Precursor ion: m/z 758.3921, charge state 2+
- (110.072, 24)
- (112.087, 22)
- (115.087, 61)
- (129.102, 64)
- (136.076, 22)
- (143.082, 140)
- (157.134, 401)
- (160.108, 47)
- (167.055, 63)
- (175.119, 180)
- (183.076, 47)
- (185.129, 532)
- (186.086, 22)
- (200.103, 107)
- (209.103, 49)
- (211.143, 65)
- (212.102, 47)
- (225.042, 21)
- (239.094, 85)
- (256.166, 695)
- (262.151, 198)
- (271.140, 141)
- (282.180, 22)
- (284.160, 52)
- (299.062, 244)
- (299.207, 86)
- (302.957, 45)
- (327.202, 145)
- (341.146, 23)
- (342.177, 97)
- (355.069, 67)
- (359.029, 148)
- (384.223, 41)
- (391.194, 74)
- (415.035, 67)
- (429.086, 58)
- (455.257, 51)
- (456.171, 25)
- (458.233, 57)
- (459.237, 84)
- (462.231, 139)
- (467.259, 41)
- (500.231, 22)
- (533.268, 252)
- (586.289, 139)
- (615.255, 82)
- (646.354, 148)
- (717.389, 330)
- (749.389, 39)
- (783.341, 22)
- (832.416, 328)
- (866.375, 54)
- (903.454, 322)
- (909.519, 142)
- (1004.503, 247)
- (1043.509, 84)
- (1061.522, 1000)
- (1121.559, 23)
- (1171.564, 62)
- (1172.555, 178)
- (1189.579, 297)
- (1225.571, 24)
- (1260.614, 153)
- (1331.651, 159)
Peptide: AIAAQGTADALAAESR
Reliability: very high
Could also be: none in contention
Chemical formula: C62H106N20O24 | Theoretical neutral mass: 1514.7689 Da | Matched intensity: 78% | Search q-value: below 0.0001 | Protein's organism: Frankia alni | Observed mass: 1514.770 Da
Peak annotations:
- (110.072, 24) = n/a
- (112.087, 22) = immonium R-NH3
- (115.087, 61) = int AA-CO
- (129.102, 64) = n/a
- (136.076, 22) = n/a
- (143.082, 140) = int AA
- (157.134, 401) = a2
- (160.108, 47) = n/a
- (167.055, 63) = n/a
- (175.119, 180) = y1
- (183.076, 47) = n/a
- (185.129, 532) = b2
- (186.086, 22) = int QG
- (200.103, 107) = int AQ
- (209.103, 49) = n/a
- (211.143, 65) = n/a
- (212.102, 47) = n/a
- (225.042, 21) = n/a
- (239.094, 85) = n/a
- (256.166, 695) = b3
- (262.151, 198) = y2
- (271.140, 141) = int AAQ
- (282.180, 22) = n/a
- (284.160, 52) = n/a
- (299.062, 244) = n/a
- (299.207, 86) = a4
- (302.957, 45) = n/a
- (327.202, 145) = b4
- (341.146, 23) = n/a
- (342.177, 97) = n/a
- (355.069, 67) = n/a
- (359.029, 148) = n/a
- (384.223, 41) = int IAAQ
- (391.194, 74) = y3
- (415.035, 67) = n/a
- (429.086, 58) = n/a
- (455.257, 51) = b5
- (456.171, 25) = n/a
- (458.233, 57) = n/a
- (459.237, 84) = n/a
- (462.231, 139) = y4
- (467.259, 41) = n/a
- (500.231, 22) = n/a
- (533.268, 252) = y5
- (586.289, 139) = y12-H2O^2+
- (615.255, 82) = n/a
- (646.354, 148) = y6
- (717.389, 330) = y7
- (749.389, 39) = prec-H2O^2+
- (783.341, 22) = n/a
- (832.416, 328) = y8
- (866.375, 54) = n/a
- (903.454, 322) = y9
- (909.519, 142) = n/a
- (1004.503, 247) = y10
- (1043.509, 84) = y11-H2O
- (1061.522, 1000) = y11
- (1121.559, 23) = n/a
- (1171.564, 62) = y12-H2O
- (1172.555, 178) = y12-NH3
- (1189.579, 297) = y12
- (1225.571, 24) = n/a
- (1260.614, 153) = y13
- (1331.651, 159) = y14

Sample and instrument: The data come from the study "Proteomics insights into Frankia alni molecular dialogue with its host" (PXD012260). Taxon: Frankia alni ACN14a. Recorded for this sample: strain: ACN14a. enzyme=trypsin. Data acquired on Q Exactive.